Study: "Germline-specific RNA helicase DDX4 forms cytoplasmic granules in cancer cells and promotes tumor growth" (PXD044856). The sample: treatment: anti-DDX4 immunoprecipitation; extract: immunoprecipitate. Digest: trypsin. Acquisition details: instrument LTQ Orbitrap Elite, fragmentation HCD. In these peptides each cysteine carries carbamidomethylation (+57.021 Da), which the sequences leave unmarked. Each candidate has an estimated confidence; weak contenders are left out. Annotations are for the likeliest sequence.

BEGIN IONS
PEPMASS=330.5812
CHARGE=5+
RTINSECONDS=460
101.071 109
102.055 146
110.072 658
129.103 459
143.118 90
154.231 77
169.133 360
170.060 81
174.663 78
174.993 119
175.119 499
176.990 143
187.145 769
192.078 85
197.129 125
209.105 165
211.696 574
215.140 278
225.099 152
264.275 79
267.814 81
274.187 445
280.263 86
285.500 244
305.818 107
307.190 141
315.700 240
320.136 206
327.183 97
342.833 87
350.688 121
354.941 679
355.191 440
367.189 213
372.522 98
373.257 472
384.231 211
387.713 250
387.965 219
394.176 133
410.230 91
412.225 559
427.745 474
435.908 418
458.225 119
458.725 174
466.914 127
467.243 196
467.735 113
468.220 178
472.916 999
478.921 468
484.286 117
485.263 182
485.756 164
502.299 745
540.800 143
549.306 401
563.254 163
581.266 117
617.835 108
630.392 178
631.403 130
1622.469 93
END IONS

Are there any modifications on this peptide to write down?
Modifications to report: none.

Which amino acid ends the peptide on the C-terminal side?
It is arginine (R).

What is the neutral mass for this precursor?
1647.870 Da = 5 × (m/z − 1.00728).

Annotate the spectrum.
y1 +R 175.12
y2 +V 274.19
y3 +V 373.26
y4 +E 502.30
y5 +K 630.39
y5^2 315.70
y6^2 +H 384.23
y7^2 +S 427.75
y7^3 285.50
y8^2 +D 485.26
y9^2 +K 549.31
y10^2 +H 617.84
y10^3 412.23
y11^3 +A 435.91
y12^3 +E 478.92
b2 +TL 215.14
y4-H2O 484.29
y5-NH3^2 307.19
y9-NH3^2 540.80
b2-H2O 197.13
a2 187.15
int. AH 209.11
int. SH 225.10
int. HKDS 468.22
Imm-E 102.06
Imm-H 110.07

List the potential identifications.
{"TLEAHKDSHKEVVR": "99%"}

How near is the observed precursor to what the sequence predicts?
With a calculated m/z of 330.5811, the error comes to +0.2 ppm.

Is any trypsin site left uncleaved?
2, namely after K6 and K10.

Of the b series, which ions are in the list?
b2.